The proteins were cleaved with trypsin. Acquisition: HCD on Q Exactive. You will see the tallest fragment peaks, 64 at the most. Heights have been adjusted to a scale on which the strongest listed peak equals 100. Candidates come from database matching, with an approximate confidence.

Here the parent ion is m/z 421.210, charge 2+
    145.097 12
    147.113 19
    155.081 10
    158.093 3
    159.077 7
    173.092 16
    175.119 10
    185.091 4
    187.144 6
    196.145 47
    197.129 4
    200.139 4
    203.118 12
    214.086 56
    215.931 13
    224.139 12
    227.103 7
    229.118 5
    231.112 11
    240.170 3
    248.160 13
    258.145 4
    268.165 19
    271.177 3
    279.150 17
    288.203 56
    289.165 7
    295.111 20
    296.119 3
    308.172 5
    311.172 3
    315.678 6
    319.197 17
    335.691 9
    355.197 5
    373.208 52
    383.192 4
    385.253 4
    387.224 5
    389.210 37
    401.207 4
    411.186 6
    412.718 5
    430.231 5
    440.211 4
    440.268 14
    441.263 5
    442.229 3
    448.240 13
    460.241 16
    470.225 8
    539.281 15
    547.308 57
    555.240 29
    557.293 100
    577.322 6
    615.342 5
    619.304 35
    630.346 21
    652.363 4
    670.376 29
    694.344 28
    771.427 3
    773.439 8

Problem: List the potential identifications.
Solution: FM(+15.99)VEATK
Assignment confidence: 99%
Runners-up: nothing close

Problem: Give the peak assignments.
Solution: {"147.113": "y1", "231.112": "b2-CH4SO", "248.160": "y2", "295.111": "b2", "319.197": "y3", "389.210": "p-CH4SO 2+", "430.231": "y4-H2O", "448.240": "y4", "547.308": "y5", "630.346": "y6-CH4SO", "694.344": "y6"}

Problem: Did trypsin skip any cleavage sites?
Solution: Count: 0.